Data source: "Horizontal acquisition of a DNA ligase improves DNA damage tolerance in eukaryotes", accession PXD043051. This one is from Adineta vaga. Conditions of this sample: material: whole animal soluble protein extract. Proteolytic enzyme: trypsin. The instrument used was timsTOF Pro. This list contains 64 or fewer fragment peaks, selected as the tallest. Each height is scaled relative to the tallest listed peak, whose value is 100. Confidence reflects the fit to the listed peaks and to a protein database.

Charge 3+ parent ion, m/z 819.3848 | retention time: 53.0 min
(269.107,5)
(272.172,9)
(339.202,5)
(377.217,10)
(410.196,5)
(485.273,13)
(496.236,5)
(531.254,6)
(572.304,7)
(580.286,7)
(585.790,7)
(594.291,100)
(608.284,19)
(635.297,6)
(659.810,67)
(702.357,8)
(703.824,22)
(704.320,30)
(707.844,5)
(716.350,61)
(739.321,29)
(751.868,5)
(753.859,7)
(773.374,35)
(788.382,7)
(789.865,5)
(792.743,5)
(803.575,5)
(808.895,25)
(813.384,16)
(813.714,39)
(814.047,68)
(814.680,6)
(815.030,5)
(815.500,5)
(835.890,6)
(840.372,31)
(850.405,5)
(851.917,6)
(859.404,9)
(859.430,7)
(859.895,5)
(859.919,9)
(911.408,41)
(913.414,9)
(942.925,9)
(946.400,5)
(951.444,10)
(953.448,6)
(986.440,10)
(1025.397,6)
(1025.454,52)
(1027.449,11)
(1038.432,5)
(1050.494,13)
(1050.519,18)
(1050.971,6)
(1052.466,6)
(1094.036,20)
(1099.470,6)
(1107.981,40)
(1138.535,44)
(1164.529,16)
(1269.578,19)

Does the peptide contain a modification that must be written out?
Yes; carbamidomethylation on C17.

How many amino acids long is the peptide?
Number of residues: 21.

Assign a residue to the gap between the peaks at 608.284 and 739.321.
The gap amounts to 131.037; the matching residue is methionine (M) at residue mass 131.040.

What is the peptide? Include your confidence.
#1 KLNESSEYVHMLNATMC[Carbamidomethyl]ATTR: 0.99

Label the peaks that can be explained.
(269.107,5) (int(HM))
(272.172,9) (?)
(339.202,5) (b3-17)
(377.217,10) (y3)
(410.196,5) (?)
(485.273,13) (b4)
(496.236,5) (int(HMLN))
(531.254,6) (?)
(572.304,7) (b5)
(580.286,7) (?)
(585.790,7) (?)
(594.291,100) (b10(2+))
(608.284,19) (y5)
(635.297,6) (y11(2+))
(659.810,67) (b11(2+))
(702.357,8) (?)
(703.824,22) (y12(2+))
(704.320,30) (y12(2+) iso1)
(707.844,5) (b12-17(2+))
(716.350,61) (b12(2+))
(739.321,29) (y6)
(751.868,5) (?)
(753.859,7) (?)
(773.374,35) (b13(2+))
(788.382,7) (b7)
(789.865,5) (?)
(792.743,5) (?)
(803.575,5) (?)
(808.895,25) (b14(2+))
(813.384,16) (prec-18(3+))
(813.714,39) (prec-17(3+))
(814.047,68) (prec-17(3+) iso1)
(814.680,6) (?)
(815.030,5) (?)
(815.500,5) (?)
(835.890,6) (?)
(840.372,31) (y7)
(850.405,5) (b15-18(2+))
(851.917,6) (?)
(859.404,9) (b15(2+))
(859.430,7) (?)
(859.895,5) (?)
(859.919,9) (?)
(911.408,41) (y8)
(913.414,9) (?)
(942.925,9) (y16(2+))
(946.400,5) (?)
(951.444,10) (b8)
(953.448,6) (?)
(986.440,10) (y17(2+))
(1025.397,6) (?)
(1025.454,52) (y9)
(1027.449,11) (?)
(1038.432,5) (?)
(1050.494,13) (?)
(1050.519,18) (b9)
(1050.971,6) (y18(2+))
(1052.466,6) (?)
(1094.036,20) (?)
(1099.470,6) (y19-17(2+))
(1107.981,40) (y19(2+))
(1138.535,44) (y10)
(1164.529,16) (y20(2+))
(1269.578,19) (y11)

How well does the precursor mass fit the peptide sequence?
The calculated value is m/z 819.3837, and the resulting error is +1.3 ppm.

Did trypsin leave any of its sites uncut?
missed=1; after K1.